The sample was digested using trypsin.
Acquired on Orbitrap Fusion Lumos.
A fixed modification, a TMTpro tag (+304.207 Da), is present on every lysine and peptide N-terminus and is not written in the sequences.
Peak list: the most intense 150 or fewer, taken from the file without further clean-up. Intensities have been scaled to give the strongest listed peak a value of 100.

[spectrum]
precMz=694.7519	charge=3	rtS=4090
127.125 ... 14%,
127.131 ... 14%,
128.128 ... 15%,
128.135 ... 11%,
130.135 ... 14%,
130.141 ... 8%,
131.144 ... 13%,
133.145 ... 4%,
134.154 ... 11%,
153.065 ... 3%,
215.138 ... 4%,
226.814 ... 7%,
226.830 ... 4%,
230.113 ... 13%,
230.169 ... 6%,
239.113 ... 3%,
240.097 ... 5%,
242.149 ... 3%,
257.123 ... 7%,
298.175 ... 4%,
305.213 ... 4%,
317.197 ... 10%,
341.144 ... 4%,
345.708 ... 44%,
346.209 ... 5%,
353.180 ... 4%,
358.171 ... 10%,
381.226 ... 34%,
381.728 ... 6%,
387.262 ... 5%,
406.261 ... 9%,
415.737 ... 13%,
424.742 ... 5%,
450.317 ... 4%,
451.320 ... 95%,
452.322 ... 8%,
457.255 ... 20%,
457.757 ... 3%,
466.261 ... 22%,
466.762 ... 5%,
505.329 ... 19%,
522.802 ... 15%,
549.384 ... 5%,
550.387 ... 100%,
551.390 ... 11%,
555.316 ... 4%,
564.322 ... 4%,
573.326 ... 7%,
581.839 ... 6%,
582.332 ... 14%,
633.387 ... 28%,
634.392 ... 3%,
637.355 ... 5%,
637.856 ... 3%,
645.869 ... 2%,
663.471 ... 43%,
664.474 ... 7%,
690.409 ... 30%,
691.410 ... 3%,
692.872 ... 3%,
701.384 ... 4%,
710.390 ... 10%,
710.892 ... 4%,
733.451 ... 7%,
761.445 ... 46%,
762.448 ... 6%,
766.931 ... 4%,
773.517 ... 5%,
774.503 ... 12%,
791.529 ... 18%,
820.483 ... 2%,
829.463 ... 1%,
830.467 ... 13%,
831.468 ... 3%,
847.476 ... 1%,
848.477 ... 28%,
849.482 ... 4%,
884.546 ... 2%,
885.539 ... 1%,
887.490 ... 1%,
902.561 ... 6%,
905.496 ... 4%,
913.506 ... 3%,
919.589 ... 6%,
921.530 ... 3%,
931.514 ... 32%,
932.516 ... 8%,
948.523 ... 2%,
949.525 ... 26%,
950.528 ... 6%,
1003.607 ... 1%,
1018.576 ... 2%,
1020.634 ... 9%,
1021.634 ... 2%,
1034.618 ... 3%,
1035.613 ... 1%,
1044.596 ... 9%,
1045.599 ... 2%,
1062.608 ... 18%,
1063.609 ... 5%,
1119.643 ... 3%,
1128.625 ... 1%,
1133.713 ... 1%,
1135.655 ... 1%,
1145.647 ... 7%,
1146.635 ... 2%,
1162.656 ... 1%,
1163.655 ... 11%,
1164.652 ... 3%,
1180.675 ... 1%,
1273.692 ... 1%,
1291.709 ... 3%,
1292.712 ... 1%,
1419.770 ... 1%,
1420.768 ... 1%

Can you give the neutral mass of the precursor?
2081.234 Da, from (m/z − 1.00728) × 3.

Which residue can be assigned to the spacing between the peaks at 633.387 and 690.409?
The spacing of 57.022 matches glycine (G), whose residue mass is 57.021.

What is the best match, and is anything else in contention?
TVQGASTLTQQLVK (firm, 99%)

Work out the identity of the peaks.
451.320 (y1 +K), 550.387 (y2 +V), 663.471 (y3 +L), 791.529 (y4 +Q), 919.589 (y5 +Q), 1020.634 (y6 +T), 1133.713 (y7 +L), 406.261 (b1 +T), 505.329 (b2 +V), 633.387 (b3 +Q), 690.409 (b4 +G), 761.445 (b5 +A), 848.477 (b6 +S), 949.525 (b7 +T), 1062.608 (b8 +L), 1163.655 (b9 +T), 1291.709 (b10 +Q), 1419.770 (b11 +Q), 773.517 (y4-H2O), 774.503 (y4-NH3), 902.561 (y5-NH3), 1003.607 (y6-NH3), 830.467 (b6-H2O), 931.514 (b7-H2O), 1044.596 (b8-H2O), 1145.647 (b9-H2O), 1146.635 (b9-NH3), 733.451 (a5), 820.483 (a6), 921.530 (a7), 1034.618 (a8), 1135.655 (a9), 215.138 (int(TL)), 230.113 (int(TQ)), 242.149 (int(QL)), 257.123 (int(QQ)), 358.171 (int(TQQ)), 305.213 (cleaved tag), 127.125 (tag reporter), 127.131 (tag reporter), 128.128 (tag reporter), 128.135 (tag reporter), 130.135 (tag reporter), 130.141 (tag reporter), 131.144 (tag reporter), 133.145 (tag reporter), 134.154 (tag reporter), 452.322 (y1 iso1), 551.390 (y2 iso1), 634.392 (b3 iso1), 664.474 (y3 iso1), 691.410 (b4 iso1), 762.448 (b5 iso1), 831.468 (b6-H2O iso1), 849.482 (b6 iso1), 932.516 (b7-H2O iso1), 950.528 (b7 iso1), 1021.634 (y6 iso1), 1035.613 (a8 iso1), 1045.599 (b8-H2O iso1), 1063.609 (b8 iso1), 1164.652 (b9 iso1), 1292.712 (b10 iso1), 1420.768 (b11 iso1)

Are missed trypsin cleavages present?
Zero.

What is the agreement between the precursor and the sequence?
The calculated value is m/z 694.7520, and the resulting error is -0.1 ppm.